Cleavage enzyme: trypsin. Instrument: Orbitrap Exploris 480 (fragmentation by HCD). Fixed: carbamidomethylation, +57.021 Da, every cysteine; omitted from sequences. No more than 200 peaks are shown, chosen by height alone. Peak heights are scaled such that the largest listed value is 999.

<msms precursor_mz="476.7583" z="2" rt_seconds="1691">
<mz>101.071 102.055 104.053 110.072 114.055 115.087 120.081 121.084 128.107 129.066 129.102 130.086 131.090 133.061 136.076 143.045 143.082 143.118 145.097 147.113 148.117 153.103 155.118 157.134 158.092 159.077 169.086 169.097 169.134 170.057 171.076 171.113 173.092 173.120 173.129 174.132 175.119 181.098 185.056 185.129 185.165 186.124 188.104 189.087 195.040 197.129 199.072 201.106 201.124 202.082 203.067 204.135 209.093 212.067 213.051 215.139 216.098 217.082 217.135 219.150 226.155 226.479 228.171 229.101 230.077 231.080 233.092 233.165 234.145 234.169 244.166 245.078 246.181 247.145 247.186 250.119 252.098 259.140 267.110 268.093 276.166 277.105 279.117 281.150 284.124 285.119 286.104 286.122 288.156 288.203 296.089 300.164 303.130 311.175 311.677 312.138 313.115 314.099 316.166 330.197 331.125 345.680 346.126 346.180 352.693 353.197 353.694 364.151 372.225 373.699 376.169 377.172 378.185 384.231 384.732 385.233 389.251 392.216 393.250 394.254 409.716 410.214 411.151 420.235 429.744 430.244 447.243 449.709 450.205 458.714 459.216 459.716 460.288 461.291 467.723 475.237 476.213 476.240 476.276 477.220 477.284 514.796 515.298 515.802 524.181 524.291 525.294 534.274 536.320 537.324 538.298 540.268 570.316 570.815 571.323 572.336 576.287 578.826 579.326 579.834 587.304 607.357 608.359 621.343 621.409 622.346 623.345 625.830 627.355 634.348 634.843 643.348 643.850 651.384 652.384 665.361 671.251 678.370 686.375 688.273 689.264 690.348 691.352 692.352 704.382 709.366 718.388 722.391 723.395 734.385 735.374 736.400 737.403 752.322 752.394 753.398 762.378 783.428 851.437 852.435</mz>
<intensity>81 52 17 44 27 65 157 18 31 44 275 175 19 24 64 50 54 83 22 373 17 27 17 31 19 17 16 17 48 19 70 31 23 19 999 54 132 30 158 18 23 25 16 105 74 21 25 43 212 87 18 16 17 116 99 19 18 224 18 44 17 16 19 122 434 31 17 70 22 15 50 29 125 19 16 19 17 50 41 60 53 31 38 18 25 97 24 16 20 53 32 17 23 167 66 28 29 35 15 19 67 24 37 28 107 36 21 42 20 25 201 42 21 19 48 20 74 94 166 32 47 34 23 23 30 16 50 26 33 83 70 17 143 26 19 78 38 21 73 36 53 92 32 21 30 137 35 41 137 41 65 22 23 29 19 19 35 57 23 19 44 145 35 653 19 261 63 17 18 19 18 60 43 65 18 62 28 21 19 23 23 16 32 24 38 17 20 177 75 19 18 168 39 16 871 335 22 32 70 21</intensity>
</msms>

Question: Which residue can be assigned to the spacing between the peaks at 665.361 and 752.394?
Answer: Gap 87.033: serine (S), residue mass 87.032.

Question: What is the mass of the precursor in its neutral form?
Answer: Using (m/z − 1.00728) × 2, the mass is 951.502 Da.

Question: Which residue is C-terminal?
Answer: It is arginine (R).

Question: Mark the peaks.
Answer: [(175.119, "y1 +R"), (276.166, "y2 +T"), (389.251, "y3 +I"), (536.320, "y4 +F"), (665.361, "y5 +E"), (752.394, "y6 +S"), (201.124, "b2 +TV"), (288.156, "b3 +S"), (158.092, "y1-NH3"), (259.140, "y2-NH3"), (372.225, "y3-NH3"), (734.385, "y6-H2O"), (735.374, "y6-NH3"), (173.129, "a2"), (364.151, "internal-SEF"), (102.055, "imm(E)"), (120.081, "imm(F)"), (121.084, "imm(F) iso1"), (174.132, "a2 iso1"), (537.324, "y4 iso1"), (753.398, "y6 iso1")]

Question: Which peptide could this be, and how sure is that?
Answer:
1) TVSEFITR (confidence 99%)